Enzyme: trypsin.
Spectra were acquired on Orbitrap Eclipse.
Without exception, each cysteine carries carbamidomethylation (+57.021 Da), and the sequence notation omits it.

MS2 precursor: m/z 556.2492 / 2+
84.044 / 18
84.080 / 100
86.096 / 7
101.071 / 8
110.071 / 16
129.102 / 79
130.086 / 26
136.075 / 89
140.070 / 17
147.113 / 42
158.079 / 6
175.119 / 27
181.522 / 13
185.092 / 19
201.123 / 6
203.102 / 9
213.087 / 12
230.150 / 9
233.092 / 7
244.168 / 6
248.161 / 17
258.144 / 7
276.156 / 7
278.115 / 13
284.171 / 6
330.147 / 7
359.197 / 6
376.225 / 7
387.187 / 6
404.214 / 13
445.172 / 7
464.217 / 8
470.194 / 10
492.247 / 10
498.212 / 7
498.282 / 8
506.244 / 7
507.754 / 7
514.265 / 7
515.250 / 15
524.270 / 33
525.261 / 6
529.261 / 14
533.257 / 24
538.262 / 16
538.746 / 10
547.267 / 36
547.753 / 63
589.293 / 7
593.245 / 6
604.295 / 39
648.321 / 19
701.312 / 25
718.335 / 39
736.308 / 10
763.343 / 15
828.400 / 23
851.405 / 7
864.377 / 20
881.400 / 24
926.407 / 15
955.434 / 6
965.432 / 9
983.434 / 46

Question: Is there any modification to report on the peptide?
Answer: No, none to report.

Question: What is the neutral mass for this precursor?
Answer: 1110.484 Da, i.e. (m/z − 1.00728) × 2.

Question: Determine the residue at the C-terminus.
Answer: Lysine, written K.

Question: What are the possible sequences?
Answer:
- ETYNAEQEK	near certain

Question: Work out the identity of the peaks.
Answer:
ion	m/z
imm K-NH3	84.080
imm Y	136.075
y1-H2O	129.102
y1	147.113
y5	604.295
y6	718.335
y1-NH3	130.086
y6-NH3	701.312
y7	881.400
y4	533.257
y7-NH3	864.377
imm E-H2O	84.044
y4-H2O	515.250
y3	404.214
b2-H2O	213.087
a2	203.102
imm Q	101.071
y2	276.156
y2-H2O	258.144
y3-NH3	387.187

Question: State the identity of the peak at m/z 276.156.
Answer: m/z 276.156, ion y2, the last 2 residues (EK), charge 1+.

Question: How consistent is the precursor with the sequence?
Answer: A theoretical m/z of 556.2487 puts the error at +0.8 ppm.

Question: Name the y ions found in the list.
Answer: y1, y2, y3, y4, y5, y6 and y7.

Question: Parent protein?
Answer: Mg-protoporphyrin IX chelatase (ChlI, G9FRT5, Pisum sativum), residues 315 to 323.